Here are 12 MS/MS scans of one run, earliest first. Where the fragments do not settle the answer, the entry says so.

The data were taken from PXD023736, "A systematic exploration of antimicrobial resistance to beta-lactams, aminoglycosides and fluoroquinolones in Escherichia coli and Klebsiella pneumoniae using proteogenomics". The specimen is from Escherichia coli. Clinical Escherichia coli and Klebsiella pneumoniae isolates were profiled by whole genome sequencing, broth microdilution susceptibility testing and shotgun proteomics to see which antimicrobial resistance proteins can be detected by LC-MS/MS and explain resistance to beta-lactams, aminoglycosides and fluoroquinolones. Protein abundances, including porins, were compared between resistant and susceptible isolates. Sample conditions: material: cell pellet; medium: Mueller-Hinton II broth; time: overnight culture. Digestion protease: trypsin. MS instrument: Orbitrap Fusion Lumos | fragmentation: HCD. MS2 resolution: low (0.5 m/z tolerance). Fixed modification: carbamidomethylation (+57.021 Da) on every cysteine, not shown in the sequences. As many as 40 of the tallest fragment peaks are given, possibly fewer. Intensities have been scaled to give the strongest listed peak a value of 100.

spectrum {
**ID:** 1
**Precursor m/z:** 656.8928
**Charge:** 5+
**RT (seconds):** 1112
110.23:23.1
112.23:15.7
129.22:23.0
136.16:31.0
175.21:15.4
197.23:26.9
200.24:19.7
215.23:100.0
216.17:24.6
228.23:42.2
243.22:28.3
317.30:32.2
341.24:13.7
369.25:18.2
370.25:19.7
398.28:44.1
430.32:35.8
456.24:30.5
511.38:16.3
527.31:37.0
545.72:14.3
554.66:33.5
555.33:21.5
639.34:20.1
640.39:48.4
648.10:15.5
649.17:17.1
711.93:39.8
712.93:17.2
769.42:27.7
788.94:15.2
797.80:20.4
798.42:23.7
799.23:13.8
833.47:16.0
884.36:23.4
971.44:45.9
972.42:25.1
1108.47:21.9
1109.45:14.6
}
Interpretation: EILNTDSM(+15.99)HYHGSNAGN(+0.98)GGTVHSDEIASHGR [favoured, 80%]
Measured neutral mass: 3279.428 Da
Annotation:
110.23 → immonium H
136.16 → immonium Y
175.21 → y1+
215.23 → a2+
243.22 → b2+
369.25 → y3+
456.24 → y4+
527.31 → y5+
639.34 → b18+++
640.39 → y6+
711.93 → y14++
769.42 → y7+
788.94 → y16-H2O++
797.80 → y16++
833.47 → y17++
884.36 → y8+
971.44 → y9+
972.42 → y9+ iso1
1108.47 → y10+
1109.45 → y10+ iso1

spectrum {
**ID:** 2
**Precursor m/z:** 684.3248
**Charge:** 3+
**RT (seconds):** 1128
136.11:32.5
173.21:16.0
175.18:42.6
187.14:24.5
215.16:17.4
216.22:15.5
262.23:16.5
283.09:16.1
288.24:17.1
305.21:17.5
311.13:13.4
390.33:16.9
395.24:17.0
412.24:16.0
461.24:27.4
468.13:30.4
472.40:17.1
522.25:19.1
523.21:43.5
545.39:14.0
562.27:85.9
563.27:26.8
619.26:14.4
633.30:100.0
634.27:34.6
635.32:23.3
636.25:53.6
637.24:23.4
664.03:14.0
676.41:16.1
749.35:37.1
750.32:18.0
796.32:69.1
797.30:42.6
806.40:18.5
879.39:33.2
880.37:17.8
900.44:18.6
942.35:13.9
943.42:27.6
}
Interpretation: AAN(+0.98)HQIIGSSQM(+15.99)YATAQSR [probable, 90%] / AANHQ(+0.98)IIGSSQM(+15.99)YATAQSR [outside chance, 5%]
Localization is not certain.
Modifications: deamidation on N3 and oxidation on M12
Calculated mass: 2049.9538 Da
Precursor error: -0.6 ppm
Explained intensity: 68%
Organism: Escherichia coli
Measured neutral mass: 2049.953 Da
Residues whose order the peaks leave open: A1-H4, S9-Q11, Q17-S18
Annotation for the leading candidate:
136.11 → immonium Y
175.18 → y1+
262.23 → y2+ or b5++
390.33 → y3+
395.24 → b4+
461.24 → y4+
472.40 → y8++
523.21 → b5+
562.27 → y5+
563.27 → y5+ iso1
619.26 → b6-NH3+ or b12-H2O++
633.30 → y6+
634.27 → y6+ iso1
636.25 → b6+
637.24 → b6+ iso1
749.35 → b7+
750.32 → b7+ iso1
796.32 → y7+
797.30 → y7+ iso1
806.40 → b8+
943.42 → y8+

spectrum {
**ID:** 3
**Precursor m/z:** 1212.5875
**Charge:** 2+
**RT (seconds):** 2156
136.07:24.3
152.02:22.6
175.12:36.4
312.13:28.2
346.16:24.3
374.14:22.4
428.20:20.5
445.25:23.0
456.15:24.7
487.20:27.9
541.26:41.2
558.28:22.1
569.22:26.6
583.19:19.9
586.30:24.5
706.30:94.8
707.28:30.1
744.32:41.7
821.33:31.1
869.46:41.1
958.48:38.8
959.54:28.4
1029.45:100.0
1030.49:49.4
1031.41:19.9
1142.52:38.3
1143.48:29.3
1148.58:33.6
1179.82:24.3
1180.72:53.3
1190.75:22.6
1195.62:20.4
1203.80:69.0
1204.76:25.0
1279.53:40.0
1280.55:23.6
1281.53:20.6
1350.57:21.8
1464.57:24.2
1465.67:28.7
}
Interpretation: VGSDNLLM(+15.99)INAHIAHDCTVGNR selected as M+1 [secure, 99%]
Modifications: oxidation on M8
Calculated mass: 2422.1482 Da
Explained intensity: 56%
Organism: Escherichia coli
Measured neutral mass: 2423.160 Da (M+1 peak)
Residues whose order the peaks leave open: V1-L6, L7-I9, C17-T18, G20-N21
Annotation:
175.12 → y1+
346.16 → y3+
428.20 → y4-NH3+
445.25 → y4+
456.15 → b5-NH3+
558.28 → a6+
569.22 → b6-NH3+
586.30 → b6+
706.30 → y6+
707.28 → y6+ iso1
821.33 → y7+
958.48 → y8+
1029.45 → y9+
1030.49 → y9+ iso1
1142.52 → y10+
1143.48 → y10+ iso1
1279.53 → y11+
1280.55 → y11+ iso1
1350.57 → y12+
1464.57 → y13+
1465.67 → b14+

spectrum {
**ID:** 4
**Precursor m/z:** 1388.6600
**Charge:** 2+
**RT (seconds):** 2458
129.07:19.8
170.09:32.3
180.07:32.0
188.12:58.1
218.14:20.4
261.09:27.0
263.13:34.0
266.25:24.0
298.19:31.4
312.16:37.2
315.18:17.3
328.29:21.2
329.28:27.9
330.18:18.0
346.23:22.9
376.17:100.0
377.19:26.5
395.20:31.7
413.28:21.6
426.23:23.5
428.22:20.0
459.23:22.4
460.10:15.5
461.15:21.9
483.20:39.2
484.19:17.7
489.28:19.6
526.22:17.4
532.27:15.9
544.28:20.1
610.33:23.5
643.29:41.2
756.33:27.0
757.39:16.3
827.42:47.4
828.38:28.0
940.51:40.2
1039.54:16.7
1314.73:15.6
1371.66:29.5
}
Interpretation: LM(+15.99)DLTTLNDDDTDEKVIALCHQAK selected as M+1 [favoured, 80%] / LM(+15.99)DLTTLN(+0.98)DDDTDEKVIALCHQAK [outside chance, 15%]
Deamidation and a 13C precursor both add about 1 Da.
Organism: Escherichia coli
Measured neutral mass: 2775.305 Da (M+1 peak)
Annotation for the leading candidate:
129.07 → y1-H2O+
218.14 → y2+
261.09 → b2+
328.29 → y3-H2O+
346.23 → y3+
376.17 → b3+
377.19 → b3+ iso1
461.15 → a4+
483.20 → y4+
489.28 → b4+
643.29 → y5+
756.33 → y6+
757.39 → y6+ iso1
827.42 → y7+
828.38 → y7+ iso1
940.51 → y8+
1039.54 → y9+

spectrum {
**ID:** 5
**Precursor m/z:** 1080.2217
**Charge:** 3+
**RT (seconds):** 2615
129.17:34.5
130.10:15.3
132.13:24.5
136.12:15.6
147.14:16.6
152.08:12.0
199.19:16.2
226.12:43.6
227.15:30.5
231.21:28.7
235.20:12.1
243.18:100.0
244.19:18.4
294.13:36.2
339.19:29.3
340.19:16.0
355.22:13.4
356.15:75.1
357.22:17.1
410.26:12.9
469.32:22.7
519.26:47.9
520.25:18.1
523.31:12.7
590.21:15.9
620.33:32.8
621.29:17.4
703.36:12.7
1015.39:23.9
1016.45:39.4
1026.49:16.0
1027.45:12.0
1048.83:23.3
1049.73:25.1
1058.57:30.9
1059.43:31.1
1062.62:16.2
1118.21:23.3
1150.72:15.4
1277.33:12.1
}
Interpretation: NQLLAEAAKHPDM(+15.99)LTSVRPNGLEDTPQFK selected as M+2 [favoured, 75%] / NQLLAEAAKHPDM(+15.99)LTSVRPN(+0.98)GLEDTPQFK selected as M+1 [outside chance, 10%]
Deamidation and a 13C precursor both add about 1 Da.
Organism: Escherichia coli
Measured neutral mass: 3237.643 Da (M+2 peak)
Annotation for the leading candidate:
129.17 → y1-H2O+
147.14 → y1+
226.12 → b2-NH3+
235.20 → b4++
243.18 → b2+
294.13 → y2+
339.19 → b3-NH3+
356.15 → b3+
357.22 → b3+ iso1
469.32 → b4+
519.26 → y4+
520.25 → y4+ iso1
523.31 → b5-NH3+
620.33 → y5+
621.29 → y5+ iso1
1016.45 → y9-H2O+
1058.57 → b10-H2O+

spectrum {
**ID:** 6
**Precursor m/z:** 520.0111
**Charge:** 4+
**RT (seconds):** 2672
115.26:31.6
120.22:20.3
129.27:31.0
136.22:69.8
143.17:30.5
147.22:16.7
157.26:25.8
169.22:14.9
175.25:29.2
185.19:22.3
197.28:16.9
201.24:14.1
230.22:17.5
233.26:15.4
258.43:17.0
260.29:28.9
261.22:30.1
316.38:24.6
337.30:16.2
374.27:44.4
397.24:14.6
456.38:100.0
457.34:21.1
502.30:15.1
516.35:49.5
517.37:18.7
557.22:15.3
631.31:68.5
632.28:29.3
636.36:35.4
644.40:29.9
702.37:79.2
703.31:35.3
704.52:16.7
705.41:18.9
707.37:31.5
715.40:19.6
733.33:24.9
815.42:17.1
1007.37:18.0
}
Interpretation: AAIDNAIHQAQELAN(+0.98)GFHR [secure, 98%]
Modifications: deamidation on N15
Calculated mass: 2076.0137 Da
Precursor error: +0.8 ppm
Explained intensity: 41%
Organism: Escherichia coli
Measured neutral mass: 2076.015 Da
Residues whose order the peaks leave open: I3-H8, Q9-E12, F17-H18
Annotation:
115.26 → a2+
120.22 → immonium F
143.17 → b2+
175.25 → y1+
230.22 → y3++
316.38 → y5++
516.35 → y4+
517.37 → y4+ iso1
631.31 → y5+
632.28 → y5+ iso1
636.36 → y11++
702.37 → y6+
703.31 → y6+ iso1
815.42 → y7+

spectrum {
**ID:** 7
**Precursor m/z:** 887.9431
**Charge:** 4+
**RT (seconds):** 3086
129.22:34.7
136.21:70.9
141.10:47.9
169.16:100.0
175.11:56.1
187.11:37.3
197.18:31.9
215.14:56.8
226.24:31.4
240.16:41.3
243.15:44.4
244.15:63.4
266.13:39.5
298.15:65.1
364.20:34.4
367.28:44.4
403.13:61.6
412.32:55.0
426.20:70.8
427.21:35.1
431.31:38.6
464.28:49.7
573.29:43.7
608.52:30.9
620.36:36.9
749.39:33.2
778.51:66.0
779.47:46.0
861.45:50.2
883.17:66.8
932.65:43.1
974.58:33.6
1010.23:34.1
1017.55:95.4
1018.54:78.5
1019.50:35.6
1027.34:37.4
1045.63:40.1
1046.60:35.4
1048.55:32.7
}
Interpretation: ILHIQQQLAGEQVALSDEVNQSEQTTNFHNR selected as M+1 [uncertain, 45%] / ILHIQQQLAGEQVALSDEVNQSEQTTN(+0.98)FHNR [outside chance, 10%] / ILHIQQQLAGEQVALSDEVN(+0.98)QSEQTTNFHNR [outside chance, 10%]
Measured neutral mass: 3547.743 Da (M+1 peak)
Annotation for the leading candidate:
175.11 → y1+
364.20 → b3+
367.28 → b6++
426.20 → y3+
431.31 → b7++
573.29 → y4+
861.45 → b7+
883.17 → precursor-H2O++++
974.58 → b8+
1010.23 → y17++
1017.55 → y8+
1018.54 → y8+ iso1
1045.63 → b9+ or y18++

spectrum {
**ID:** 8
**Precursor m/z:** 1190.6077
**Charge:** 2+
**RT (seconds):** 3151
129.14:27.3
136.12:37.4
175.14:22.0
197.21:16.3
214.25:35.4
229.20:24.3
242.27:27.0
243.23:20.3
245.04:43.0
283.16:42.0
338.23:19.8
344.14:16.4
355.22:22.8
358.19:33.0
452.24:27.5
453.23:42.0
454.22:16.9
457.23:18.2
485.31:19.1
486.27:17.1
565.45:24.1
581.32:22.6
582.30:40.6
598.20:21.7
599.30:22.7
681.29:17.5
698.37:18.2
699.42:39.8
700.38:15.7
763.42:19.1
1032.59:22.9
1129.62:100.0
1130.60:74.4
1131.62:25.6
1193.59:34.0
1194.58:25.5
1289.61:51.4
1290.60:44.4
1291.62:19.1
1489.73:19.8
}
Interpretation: QLLDEVQSICPPHVTIM(+15.99)QVR selected as M+1 [favoured, 80%] / QLLDEVQ(+0.98)SICPPHVTIM(+15.99)QVR [outside chance, 10%]
Deamidation and a 13C precursor both add about 1 Da.
Organism: Escherichia coli
Measured neutral mass: 2379.201 Da (M+1 peak)
Annotation for the leading candidate:
175.14 → y1+
214.25 → a2+
242.27 → b2+
338.23 → b3-NH3+
355.22 → b3+
452.24 → b4-H2O+
453.23 → b4-NH3+
454.22 → b4-NH3+ iso1
581.32 → b5-H2O+
582.30 → b5-NH3+
599.30 → b5+
681.29 → b6-NH3+
698.37 → b6+
763.42 → y6+
1193.59 → y10+
1194.58 → y10+ iso1
1489.73 → a13+

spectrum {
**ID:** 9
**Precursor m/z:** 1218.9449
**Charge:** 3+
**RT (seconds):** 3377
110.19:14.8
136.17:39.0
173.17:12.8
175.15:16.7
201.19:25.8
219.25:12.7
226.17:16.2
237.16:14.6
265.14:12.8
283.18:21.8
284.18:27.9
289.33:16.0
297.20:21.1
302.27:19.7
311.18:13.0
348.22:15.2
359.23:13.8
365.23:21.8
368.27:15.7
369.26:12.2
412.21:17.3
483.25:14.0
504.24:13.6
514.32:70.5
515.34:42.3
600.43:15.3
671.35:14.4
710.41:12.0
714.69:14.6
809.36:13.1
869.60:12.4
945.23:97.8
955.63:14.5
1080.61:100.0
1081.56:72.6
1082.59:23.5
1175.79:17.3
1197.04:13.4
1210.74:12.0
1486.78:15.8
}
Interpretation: M(+15.99)AEGPFPEHYEPIETPLGTNPLHPNVVSNPVVR selected as M+1 [probable, 85%]
Modifications: oxidation on M1
Calculated mass: 3652.7984 Da
Explained intensity: 40%
Organism: Escherichia coli
Measured neutral mass: 3653.813 Da (M+1 peak)
Residues whose order the peaks leave open: M1-A2, G4-E11, P12-T15, P16-N20, P21-H23, P24-N25, S28-V32
Annotation:
110.19 → immonium H
136.17 → immonium Y
175.15 → y1+
201.19 → b2-H2O+
219.25 → b2+
348.22 → b3+
671.35 → y6+
714.69 → y13++
869.60 → y8+
955.63 → y18++
1080.61 → y10+
1081.56 → y10+ iso1
1175.79 → y22++
1486.78 → a13+

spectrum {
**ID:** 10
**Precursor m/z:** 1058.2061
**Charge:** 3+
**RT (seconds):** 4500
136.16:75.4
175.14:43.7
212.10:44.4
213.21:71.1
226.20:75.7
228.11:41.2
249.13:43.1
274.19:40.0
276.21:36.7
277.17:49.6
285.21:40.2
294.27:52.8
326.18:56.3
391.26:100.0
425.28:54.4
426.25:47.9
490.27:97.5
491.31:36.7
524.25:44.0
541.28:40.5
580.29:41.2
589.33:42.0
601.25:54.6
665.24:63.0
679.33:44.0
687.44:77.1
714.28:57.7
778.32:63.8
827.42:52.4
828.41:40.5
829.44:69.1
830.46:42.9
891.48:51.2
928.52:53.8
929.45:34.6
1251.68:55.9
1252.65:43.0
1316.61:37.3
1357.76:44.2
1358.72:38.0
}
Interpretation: QGIELIQGYDASQLDPQPDLVIIGNAM(+15.99)TR selected as M+1 [favoured, 70%] / QGIELIQ(+0.98)GYDASQLDPQPDLVIIGNAM(+15.99)TR [outside chance, 5%] / QGIELIQGYDASQ(+0.98)LDPQPDLVIIGNAM(+15.99)TR [outside chance, 5%]
Deamidation and a 13C precursor both add about 1 Da.
Measured neutral mass: 3171.596 Da (M+1 peak)
Annotation for the leading candidate:
136.16 → immonium Y
175.14 → y1+
212.10 → y3++
276.21 → y2+
541.28 → b5+
665.24 → y6+
778.32 → y7+
891.48 → y8+
1316.61 → y24++

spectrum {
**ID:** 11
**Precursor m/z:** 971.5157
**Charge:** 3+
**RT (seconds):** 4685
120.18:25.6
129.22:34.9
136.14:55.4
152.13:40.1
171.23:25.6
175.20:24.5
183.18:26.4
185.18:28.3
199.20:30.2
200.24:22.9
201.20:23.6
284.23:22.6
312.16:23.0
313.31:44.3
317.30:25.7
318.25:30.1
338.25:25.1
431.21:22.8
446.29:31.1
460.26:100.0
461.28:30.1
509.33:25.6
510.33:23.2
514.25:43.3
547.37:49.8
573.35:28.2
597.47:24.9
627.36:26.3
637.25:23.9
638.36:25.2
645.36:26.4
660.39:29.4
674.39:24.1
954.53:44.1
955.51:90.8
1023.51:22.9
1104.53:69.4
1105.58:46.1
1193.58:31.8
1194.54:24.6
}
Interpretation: GHSNIQGLTDLGLLSTSLPGYLTLPSEK selected as M+1 [favoured, 70%]
Measured neutral mass: 2911.525 Da (M+1 peak)
Annotation:
129.22 → y1-H2O+
136.14 → immonium Y
460.26 → y4+
461.28 → y4+ iso1
509.33 → b5+
573.35 → y5+
597.47 → b12++
637.25 → b6+
674.39 → y6+
1023.51 → b10+
1104.53 → y10+
1105.58 → y10+ iso1
1193.58 → b12+
1194.54 → b12+ iso1

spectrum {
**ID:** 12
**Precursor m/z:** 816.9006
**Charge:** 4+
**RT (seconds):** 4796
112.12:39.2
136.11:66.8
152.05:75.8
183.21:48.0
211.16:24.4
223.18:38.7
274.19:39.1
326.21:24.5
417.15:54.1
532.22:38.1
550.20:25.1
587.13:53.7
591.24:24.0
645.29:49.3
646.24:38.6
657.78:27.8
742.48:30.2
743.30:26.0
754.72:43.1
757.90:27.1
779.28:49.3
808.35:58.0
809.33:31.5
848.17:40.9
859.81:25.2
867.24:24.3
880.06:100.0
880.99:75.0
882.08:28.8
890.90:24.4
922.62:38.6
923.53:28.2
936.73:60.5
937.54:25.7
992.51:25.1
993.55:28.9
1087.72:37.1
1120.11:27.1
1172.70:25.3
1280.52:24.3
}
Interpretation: RFPLHEM(+15.99)RDDVAFQIIN(+0.98)DELYLDGNAR [outside chance, 20%] / RFPLHEM(+15.99)RDDVAFQ(+0.98)IINDELYLDGNAR [outside chance, 5%] / RFPLHEM(+15.99)RDDVAFQIINDELYLDGNAR selected as M+1 [outside chance, 5%] / RFPLHEM(+15.99)R(+0.98)DDVAFQIINDELYLDGNAR [outside chance, 5%]
Measured neutral mass: 3263.573 Da
Annotation for the leading candidate:
136.11 → immonium Y
326.21 → b5++
417.15 → y4+
532.22 → y5+
587.13 → b14+++
645.29 → y6+
657.78 → b10++
742.48 → b12++
808.35 → y7+
809.33 → y7+ iso1
880.06 → b14++
936.73 → b15++
1172.70 → b19++
1280.52 → y11+